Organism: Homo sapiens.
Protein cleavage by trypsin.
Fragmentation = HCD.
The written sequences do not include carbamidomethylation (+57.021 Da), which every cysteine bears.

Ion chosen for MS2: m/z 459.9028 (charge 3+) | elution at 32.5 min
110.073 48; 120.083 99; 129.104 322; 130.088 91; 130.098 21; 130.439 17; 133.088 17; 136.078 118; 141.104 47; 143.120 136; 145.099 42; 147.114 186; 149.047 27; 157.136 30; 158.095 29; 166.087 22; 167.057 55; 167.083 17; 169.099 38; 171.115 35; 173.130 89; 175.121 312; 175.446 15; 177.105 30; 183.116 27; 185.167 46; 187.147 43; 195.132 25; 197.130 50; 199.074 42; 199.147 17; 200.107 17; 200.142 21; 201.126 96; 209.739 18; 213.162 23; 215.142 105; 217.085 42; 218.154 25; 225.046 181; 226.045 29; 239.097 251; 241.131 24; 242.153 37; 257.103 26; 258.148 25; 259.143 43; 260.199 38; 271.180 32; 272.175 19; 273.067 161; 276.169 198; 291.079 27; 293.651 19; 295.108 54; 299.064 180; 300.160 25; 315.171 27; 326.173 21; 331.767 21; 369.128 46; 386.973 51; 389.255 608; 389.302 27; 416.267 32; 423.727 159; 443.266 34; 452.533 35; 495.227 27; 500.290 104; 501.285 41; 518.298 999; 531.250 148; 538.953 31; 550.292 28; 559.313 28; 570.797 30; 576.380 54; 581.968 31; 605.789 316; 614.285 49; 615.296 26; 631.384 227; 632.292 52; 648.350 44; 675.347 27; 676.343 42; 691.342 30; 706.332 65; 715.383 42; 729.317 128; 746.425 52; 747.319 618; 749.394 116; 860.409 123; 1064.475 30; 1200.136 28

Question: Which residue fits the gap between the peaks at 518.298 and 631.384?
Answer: Gap 113.086: leucine or isoleucine (L/I), residue mass 113.084.

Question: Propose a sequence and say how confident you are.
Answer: KGESQ[Deamidated]TDIEITR
Confidence: near certain, 99%

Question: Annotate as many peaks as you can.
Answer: y(1)+ +R (175.121); y(2)+ +T (276.169); y(3)+ +I (389.255); y(3)++ (195.132); y(4)+ +E (518.298); y(5)+ +I (631.384); b(3)+ +KGE (315.171); b(5)+ +SQ[Deamidated] (531.250); b(6)+ +T (632.292); b(7)+ +D (747.319); b(8)+ +I (860.409); b(9)++ +E (495.227); y(1)-NH3+ (158.095); y(2)-NH3+ (259.143); y(4)-H2O+ (500.290); b(2)-NH3+ (169.099); b(6)-H2O+ (614.285); b(7)-H2O+ (729.317); int(IT-CO) (187.147); int(IT-H2O) (197.130); int(ES-H2O) (199.074); int(IT) (215.142); int(ES) (217.085)